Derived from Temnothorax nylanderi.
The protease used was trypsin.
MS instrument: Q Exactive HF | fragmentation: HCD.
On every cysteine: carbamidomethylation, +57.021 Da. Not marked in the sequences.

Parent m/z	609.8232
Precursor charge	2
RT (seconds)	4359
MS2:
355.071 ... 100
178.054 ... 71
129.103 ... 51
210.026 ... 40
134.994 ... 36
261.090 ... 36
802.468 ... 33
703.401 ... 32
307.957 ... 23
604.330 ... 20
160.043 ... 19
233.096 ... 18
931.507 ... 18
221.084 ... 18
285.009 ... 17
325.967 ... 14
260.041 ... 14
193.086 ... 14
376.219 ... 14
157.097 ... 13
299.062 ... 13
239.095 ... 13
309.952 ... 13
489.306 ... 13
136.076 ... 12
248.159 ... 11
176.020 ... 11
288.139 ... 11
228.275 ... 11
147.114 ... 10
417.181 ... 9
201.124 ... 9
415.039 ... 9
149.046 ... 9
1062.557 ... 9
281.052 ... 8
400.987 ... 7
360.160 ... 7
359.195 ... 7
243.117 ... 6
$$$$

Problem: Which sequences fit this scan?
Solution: GVMEVVDIQTK
P(correct): 0.99

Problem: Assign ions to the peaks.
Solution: [(129.103, "a2"), (147.114, "y1"), (157.097, "b2"), (248.159, "y2"), (288.139, "b3"), (359.195, "y3-NH3"), (360.160, "internal-VME"), (376.219, "y3"), (417.181, "b4"), (489.306, "y4"), (604.330, "y5"), (703.401, "y6"), (802.468, "y7"), (931.507, "y8"), (1062.557, "y9")]

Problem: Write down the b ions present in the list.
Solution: b2, b3 and b4.

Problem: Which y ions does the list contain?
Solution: y1, y2, y3, y4, y5, y6, y7, y8 and y9.

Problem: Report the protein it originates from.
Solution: Esterase E4 (DBV15_04378, A0A4S2KG06, Temnothorax longispinosus), residues 1199 to 1209.